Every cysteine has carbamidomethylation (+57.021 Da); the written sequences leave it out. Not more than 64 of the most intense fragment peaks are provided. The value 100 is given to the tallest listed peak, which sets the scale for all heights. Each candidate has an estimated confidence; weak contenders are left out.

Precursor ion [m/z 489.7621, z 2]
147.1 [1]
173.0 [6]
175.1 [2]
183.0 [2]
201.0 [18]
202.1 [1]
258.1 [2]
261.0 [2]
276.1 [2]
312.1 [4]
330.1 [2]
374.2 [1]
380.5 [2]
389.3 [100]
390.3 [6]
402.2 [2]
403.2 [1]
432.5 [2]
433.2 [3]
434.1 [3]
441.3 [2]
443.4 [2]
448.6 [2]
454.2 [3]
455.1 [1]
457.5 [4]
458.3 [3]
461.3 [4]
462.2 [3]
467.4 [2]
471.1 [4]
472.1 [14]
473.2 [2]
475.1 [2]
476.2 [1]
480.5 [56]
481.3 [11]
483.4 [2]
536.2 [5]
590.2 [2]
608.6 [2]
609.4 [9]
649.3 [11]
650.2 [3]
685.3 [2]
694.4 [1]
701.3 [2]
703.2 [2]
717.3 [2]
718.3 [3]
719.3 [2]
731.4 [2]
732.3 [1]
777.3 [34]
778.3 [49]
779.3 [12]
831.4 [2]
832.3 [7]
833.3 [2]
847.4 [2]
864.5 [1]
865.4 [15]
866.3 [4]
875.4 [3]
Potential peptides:
- LSELM(ox)LEK, 0.99
Modified residues: oxidation on M5
Backbone bonds with an ion: 7 of 7
Observed mass: 977.510 Da
Peak annotations: 276.1 (y2 +EK); 389.3 (y3 +L); 536.2 (y4 +M(ox)); 649.3 (y5 +L); 778.3 (y6 +E); 865.4 (y7 +S); 433.2 (y7^2+); 201.0 (b2 +LS); 330.1 (b3 +E); 832.3 (b7); 312.1 (b3-H2O); 173.0 (a2); 480.5 (precursor-H2O^2+); 390.3 (y3 13C); 650.2 (y5 13C); 779.3 (y6 13C); 833.3 (b7 13C); 866.3 (y7 13C)

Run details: Sample details: run type: standard; material: synthetic tryptic peptide pool. Fragmentation by CID; spectra measured on Orbitrap Fusion ETD. Low-resolution MS/MS; allow 0.5 m/z on fragment masses. The sample consists of synthetic peptides.